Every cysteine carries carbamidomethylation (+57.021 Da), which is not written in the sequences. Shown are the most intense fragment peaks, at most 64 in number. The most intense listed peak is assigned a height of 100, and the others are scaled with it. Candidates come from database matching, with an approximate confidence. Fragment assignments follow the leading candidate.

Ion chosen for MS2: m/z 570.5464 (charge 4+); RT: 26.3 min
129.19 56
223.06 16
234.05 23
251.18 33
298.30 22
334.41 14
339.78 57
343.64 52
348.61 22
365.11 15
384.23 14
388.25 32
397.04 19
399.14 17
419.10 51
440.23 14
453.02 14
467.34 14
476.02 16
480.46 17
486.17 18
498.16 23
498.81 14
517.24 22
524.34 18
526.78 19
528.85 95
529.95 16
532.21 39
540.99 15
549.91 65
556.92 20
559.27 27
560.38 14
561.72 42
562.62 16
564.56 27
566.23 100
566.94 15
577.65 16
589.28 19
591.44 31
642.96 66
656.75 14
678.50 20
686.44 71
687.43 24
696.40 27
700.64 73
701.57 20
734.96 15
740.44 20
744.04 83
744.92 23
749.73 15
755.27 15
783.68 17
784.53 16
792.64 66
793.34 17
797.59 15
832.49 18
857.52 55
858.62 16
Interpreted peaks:
- y_2 +SK, 234.05
- y_4 +GQ, 419.10
- y_6 +GI, 589.28
- y_7 +P, 686.44
- y_9 +GN, 857.52
- y_11++ +LK, 549.91
- y_13++ +AD, 642.96
- y_14++ +D, 700.64
- y_15++ +S, 744.04
- y_16++ +P, 792.64
- y_16+++, 528.85
- b_2 +HL, 251.18
- b_4 +KT, 480.46
- b_5++ +D, 298.30
- b_6 +T, 696.40
- b_11++, 591.44
- b_14++ +LKG, 740.44
- b_15++ +N, 797.59
- y_1-H2O, 129.19
- y_5 or b_15+++, 532.21
- prec-H2O++++, 566.23
- y_7 iso1, 687.43
- y_9 iso1, 858.62
Likeliest peptide: HLKTDTPSDADLKGNPGIGQSK
ID confidence: 0.99
Next best: n/a
Mods: none; Chemical formula: C96H159N29O35; Monoisotopic mass: 2278.1553 Da; Mass error: +0.5 ppm; Intensity explained: 56%; Bond coverage: 14 of 21; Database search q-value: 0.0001

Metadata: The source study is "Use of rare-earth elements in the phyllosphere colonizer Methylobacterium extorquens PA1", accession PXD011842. This one is from Methylorubrum extorquens PA1. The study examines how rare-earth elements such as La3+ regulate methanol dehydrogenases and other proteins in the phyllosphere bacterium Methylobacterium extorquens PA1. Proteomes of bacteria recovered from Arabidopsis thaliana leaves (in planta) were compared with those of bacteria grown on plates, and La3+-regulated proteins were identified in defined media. Experimental condition: strain: PA1; material: bacterial cells; setting: in planta (Arabidopsis thaliana phyllosphere). The peptides come from proteins digested with trypsin. Instrument: Orbitrap Fusion; fragmentation: HCD. Fragment tolerance: 0.5 m/z.